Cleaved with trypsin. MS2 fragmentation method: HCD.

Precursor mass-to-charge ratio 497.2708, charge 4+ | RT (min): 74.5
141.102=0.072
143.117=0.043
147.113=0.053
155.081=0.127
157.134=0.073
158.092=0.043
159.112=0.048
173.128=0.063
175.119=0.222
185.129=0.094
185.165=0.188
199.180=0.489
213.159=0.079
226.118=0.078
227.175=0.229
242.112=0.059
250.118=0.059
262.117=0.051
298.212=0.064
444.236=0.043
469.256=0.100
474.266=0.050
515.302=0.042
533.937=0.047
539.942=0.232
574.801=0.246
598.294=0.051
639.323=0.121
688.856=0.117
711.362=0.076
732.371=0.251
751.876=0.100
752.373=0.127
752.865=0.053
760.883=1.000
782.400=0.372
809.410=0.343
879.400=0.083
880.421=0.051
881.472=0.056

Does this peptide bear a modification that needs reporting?
No reportable modification.

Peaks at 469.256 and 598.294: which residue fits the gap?
The spacing of 129.038 matches glutamate (E), whose residue mass is 129.043.

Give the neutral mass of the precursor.
From (m/z − 1.00728) × 4 we get 1985.054 Da.

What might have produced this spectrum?
LLAAPGSVELRGSHEFFR (prob. 99%)

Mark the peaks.
int PG at 155.08, int LA-CO at 157.13, y1-NH3 at 158.09, y1 at 175.12, int LA at 185.13, a2 at 199.18, int APG at 226.12, b2 at 227.18, int PGS at 242.11, b3 at 298.21, y3 at 469.26, y14+++ at 539.94, y9++ at 574.80, y4 at 598.29, y10++ at 639.32, y11++ at 688.86, y12++ at 732.37, y13-H2O++ at 751.88, y13-NH3++ at 752.37, y13++ at 760.88, y14++ at 809.41

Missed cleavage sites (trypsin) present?
Yes, 1; the enzyme did not cut after R11.

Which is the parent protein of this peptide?
Alpha-2-macroglobulin (A2M, F6RI47), residues 705 to 722.